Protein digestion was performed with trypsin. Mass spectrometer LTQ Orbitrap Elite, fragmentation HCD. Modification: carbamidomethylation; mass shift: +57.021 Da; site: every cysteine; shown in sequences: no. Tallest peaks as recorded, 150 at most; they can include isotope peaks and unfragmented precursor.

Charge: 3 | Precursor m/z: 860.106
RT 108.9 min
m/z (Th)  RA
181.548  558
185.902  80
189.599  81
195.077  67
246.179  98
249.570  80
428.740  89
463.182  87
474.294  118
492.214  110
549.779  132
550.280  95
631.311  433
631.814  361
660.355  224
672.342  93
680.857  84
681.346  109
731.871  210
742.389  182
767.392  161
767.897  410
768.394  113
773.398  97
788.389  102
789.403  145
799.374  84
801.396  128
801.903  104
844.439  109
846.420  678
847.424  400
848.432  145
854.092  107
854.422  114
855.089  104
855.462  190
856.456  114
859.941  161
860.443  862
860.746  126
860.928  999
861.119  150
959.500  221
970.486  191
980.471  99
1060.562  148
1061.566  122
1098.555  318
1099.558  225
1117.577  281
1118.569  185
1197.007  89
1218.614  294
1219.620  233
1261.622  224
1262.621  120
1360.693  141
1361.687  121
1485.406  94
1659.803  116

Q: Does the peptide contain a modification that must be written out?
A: None.

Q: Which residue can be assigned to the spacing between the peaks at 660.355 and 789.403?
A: The residue matching the gap of 129.048 is glutamate (E), residue mass 129.043.

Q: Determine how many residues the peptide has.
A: Residue count: 24.

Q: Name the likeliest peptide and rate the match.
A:
1) RAEISNAIDQYVTGTIGEGEDLVK, almost certain

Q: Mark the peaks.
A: 246.179 y2, 474.294 y4, 549.779 b10²⁺, 550.280 b10²⁺ M+1, 631.311 b11²⁺, 631.814 b11²⁺ M+1, 660.355 y6, 672.342 b12-NH3²⁺, 680.857 b12²⁺, 731.871 y14-H2O²⁺, 742.389 b7, 789.403 y7, 801.396 b15-H2O²⁺, 801.903 b15-H2O²⁺ M+1, 846.420 y8, 847.424 y8 M+1, 848.432 y8 M+2, 854.092 parent-H2O³⁺, 854.422 parent-H2O³⁺ M+1, 855.462 b8, 959.500 y9, 970.486 b9, 1060.562 y10, 1061.566 y10 M+1, 1098.555 b10, 1099.558 b10 M+1, 1117.577 y11, 1218.614 y12, 1219.620 y12 M+1, 1261.622 b11, 1262.621 b11 M+1, 1360.693 b12, 1361.687 b12 M+1

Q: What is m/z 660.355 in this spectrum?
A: That peak, m/z 660.355, is y6: the last 6 residues (GEDLVK), charge 1+.

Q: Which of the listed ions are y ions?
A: y2, y4, y6, y7, y8, y9, y10, y11 and y12.

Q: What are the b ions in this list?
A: b7, b8, b9, b10, b11 and b12.